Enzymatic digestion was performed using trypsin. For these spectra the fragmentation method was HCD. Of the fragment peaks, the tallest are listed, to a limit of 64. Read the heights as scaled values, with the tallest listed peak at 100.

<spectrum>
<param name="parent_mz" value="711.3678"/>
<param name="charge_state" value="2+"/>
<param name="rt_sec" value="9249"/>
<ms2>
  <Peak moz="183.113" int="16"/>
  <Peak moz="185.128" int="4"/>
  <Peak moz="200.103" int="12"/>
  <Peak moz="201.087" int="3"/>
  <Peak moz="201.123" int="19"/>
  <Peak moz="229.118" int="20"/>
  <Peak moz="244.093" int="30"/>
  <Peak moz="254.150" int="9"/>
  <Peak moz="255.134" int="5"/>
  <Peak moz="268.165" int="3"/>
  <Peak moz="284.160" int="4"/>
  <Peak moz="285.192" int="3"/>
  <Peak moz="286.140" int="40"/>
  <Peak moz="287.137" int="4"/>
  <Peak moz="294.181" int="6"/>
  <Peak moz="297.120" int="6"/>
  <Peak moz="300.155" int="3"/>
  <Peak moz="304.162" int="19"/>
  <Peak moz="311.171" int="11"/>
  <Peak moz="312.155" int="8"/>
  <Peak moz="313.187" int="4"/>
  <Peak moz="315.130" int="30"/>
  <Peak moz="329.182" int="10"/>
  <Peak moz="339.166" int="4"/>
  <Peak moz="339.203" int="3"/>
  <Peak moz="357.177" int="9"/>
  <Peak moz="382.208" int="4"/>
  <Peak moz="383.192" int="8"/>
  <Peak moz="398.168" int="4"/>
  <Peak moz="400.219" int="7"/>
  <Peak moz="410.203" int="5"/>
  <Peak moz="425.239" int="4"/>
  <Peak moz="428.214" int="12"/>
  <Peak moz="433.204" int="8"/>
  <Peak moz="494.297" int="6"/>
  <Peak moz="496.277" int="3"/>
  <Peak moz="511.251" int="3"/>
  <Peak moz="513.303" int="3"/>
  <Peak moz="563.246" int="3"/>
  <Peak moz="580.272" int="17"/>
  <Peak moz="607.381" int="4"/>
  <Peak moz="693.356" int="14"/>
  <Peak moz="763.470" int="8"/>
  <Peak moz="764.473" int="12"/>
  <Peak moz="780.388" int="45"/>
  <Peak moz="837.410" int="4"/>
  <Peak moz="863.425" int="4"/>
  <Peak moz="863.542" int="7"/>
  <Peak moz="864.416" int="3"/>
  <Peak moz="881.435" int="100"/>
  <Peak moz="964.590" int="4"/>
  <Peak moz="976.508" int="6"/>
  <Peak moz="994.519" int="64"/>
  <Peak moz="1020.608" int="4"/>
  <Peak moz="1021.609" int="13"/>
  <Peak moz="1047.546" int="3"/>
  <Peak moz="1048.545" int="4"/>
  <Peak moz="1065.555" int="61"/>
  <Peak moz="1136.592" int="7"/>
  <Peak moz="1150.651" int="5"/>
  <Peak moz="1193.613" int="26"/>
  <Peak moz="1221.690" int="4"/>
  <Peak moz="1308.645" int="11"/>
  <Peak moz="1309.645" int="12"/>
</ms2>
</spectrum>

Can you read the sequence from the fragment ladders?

The precursor m/z of 711.3678 at charge 2+ translates to a neutral mass of 1420.721 Da.

y ladder as read from the C-terminus, with water plus a proton (19.018) as the base:
y2 304.162: +285.144 = a gap, perhaps E + R, or V + W
y3 433.204: +129.042 = E
y4 580.272: +147.068 = F
y5 693.356: +113.084 = L/I
y6 780.388: +87.032 = S
y7 881.435: +101.047 = T
y8 994.519: +113.084 = L/I
y9 1065.555: +71.036 = A
y10 1136.592: +71.037 = A
y11 1193.613: +57.021 = G
y12 1308.645: +115.032 = D
Step from the last y ion to MH+: 113.08 = L/I

The b ladder begins at 1.007 (a proton) and is read from the N-terminus:
b2 229.118: +228.111 = a gap, perhaps D + L/I, or E + V, or M + P
b3 286.140: +57.022 = G
b4 357.177: +71.037 = A
b5 428.214: +71.037 = A

The steps fix LDGAALTSLFE[285.144], where a mass stands for residues that they leave open. Leu and Ile weigh the same, so both are written L.

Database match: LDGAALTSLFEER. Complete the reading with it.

ER accounts for the 285.144 gap (calc. 285.144).
The whole peptide comes to 1420.720 Da, against 1420.721 measured.

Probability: 0.99
Interpreted peaks: 304.162 y(2) | 433.204 y(3) | 580.272 y(4) | 693.356 y(5) | 780.388 y(6) | 881.435 y(7) | 994.519 y(8) | 1065.555 y(9) | 1136.592 y(10) | 1193.613 y(11) | 1308.645 y(12) | 229.118 b(2) | 286.140 b(3) | 357.177 b(4) | 428.214 b(5) | 287.137 y(2)-NH3 | 563.246 y(4)-NH3 | 863.425 y(7)-H2O | 864.416 y(7)-NH3 | 976.508 y(8)-H2O | 1047.546 y(9)-H2O | 339.166 b(4)-H2O | 410.203 b(5)-H2O | 201.123 a(2) | 329.182 a(4) | 400.219 a(5) | 185.128 int. AL | 200.103 int. GAA | 244.093 int. DGA | 313.187 int. GAAL | 315.130 int. DGAA | 1048.545 y(9)-H2O iso1 | 1309.645 y(12) iso1
Looks chimeric with: LSAEGTVGVISLFK (2+, m/z 710.91): 294.181 y(2) | 494.297 y(4) | 607.381 y(5) | 763.470 y(7) | 1020.608 y(10)